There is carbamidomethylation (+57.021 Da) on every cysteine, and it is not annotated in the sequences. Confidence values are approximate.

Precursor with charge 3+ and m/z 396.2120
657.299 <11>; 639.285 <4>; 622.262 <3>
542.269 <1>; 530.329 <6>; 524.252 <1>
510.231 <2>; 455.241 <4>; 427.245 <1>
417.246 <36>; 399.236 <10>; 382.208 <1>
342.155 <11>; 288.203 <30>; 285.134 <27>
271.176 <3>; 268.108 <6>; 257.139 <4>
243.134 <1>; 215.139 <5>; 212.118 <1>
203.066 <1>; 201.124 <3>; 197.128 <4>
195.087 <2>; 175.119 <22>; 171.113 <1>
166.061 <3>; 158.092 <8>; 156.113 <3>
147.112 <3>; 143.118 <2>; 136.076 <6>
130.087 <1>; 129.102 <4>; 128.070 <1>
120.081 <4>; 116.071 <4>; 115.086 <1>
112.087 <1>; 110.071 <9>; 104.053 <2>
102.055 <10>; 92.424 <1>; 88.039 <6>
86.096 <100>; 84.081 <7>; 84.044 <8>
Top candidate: FHGLSDIELR (near certain, 99%)
Mods: none | Calculated mass: 1185.6142 Da | Precursor error: -0.0 ppm | Intensity explained: 86% | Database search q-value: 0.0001 | Precursor neutral mass: 1185.614 Da | Residues whose order the peaks leave open: F1-H2
Ions assigned:
y1	175.119
y2	288.203
y3	417.246
y4	530.329
b2	285.134
b3	342.155
b4	455.241
b5	542.269
b6	657.299
y1-NH3	158.092
y2-NH3	271.176
y3-H2O	399.236
b6-H2O	639.285
a2	257.139
a4	427.245
int. GL-CO	143.118
int. GL	171.113
int. HG	195.087
int. LS	201.124
int. SD	203.066
int. IE-CO	215.139
int. IE	243.134
Imm-E-H2O	84.044
Imm-L/I	86.096
Imm-D	88.039
Imm-E	102.055
Imm-H	110.071
Imm-R-NH3	112.087
Imm-F	120.081

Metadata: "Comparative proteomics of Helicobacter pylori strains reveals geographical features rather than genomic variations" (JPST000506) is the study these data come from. Experimental condition: organism: Helicobacter pylori. Protein cleavage by trypsin.